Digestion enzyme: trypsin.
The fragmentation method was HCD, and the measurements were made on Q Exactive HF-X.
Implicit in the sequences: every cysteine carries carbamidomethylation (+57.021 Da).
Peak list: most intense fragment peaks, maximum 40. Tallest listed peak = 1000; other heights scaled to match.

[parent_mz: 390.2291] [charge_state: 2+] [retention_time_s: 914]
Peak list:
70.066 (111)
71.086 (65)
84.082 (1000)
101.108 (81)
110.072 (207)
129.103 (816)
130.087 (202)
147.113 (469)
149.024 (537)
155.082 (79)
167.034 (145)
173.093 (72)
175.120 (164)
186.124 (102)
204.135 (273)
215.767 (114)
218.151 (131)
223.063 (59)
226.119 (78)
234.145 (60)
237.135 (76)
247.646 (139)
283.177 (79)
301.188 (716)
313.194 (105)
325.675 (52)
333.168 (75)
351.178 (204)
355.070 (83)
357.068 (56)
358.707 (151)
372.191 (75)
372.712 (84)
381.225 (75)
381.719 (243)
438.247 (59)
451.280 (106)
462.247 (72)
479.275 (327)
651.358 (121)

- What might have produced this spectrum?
  KNVHPGK, probability 99%

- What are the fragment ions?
  147.113: y1
204.135: y2
301.188: y3
438.247: y4
651.358: y6
479.275: b4
129.103: y1-H2O
130.087: y1-NH3
186.124: y2-H2O
283.177: y3-H2O
226.119: b2-NH3
462.247: b4-NH3
101.108: a1
451.280: a4
381.225: p-H2O 2+
381.719: p-NH3 2+
351.178: int. NVH
70.066: imm. P
84.082: imm. K-NH3
110.072: imm. H

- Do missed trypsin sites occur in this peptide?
  1 missed: after K1.

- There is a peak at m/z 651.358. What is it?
  What appears at m/z 651.358 is y6, namely the last 6 residues (NVHPGK), charge 1+.

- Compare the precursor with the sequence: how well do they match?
  Using the theoretical m/z of 390.2298, one obtains an error of -1.7 ppm.

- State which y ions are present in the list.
  y1, y2, y3, y4 and y6.